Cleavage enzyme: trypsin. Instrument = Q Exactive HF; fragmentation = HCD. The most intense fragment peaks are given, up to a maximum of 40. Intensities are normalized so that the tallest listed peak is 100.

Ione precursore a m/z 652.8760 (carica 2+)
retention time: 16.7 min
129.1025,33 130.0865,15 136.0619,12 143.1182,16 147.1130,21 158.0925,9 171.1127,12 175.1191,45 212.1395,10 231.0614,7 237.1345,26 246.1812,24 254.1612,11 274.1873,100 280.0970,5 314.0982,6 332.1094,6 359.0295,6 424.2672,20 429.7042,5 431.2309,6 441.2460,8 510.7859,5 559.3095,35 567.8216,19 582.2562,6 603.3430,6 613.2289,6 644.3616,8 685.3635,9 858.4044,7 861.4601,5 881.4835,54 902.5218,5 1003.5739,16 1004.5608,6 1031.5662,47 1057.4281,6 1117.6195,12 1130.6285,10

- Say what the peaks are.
  a2 143.1182 | y1-NH3 158.0925 | b2 171.1127 | y1 175.1191 | int. PR 254.1612 | y2 274.1873 | b4 424.2672 | y8^2+ 441.2460 | y9-NH3^2+ 510.7859 | y10-NH3^2+ 559.3095 | y10^2+ 567.8216 | y11^2+ 603.3430 | parent-NH3^2+ 644.3616 | y6 685.3635 | y8 881.4835 | b9 902.5218 | a10 1003.5739 | b10 1031.5662 | y10-NH3 1117.6195 | b11 1130.6285

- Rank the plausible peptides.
    VAPRPVGPQEVR, probability 99%

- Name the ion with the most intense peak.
  The peak at m/z 274.1873 belongs to y2, i.e. the last 2 residues (VR), charge 1+.

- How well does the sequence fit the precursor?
  With a calculated m/z of 652.8753, the error comes to +1.1 ppm.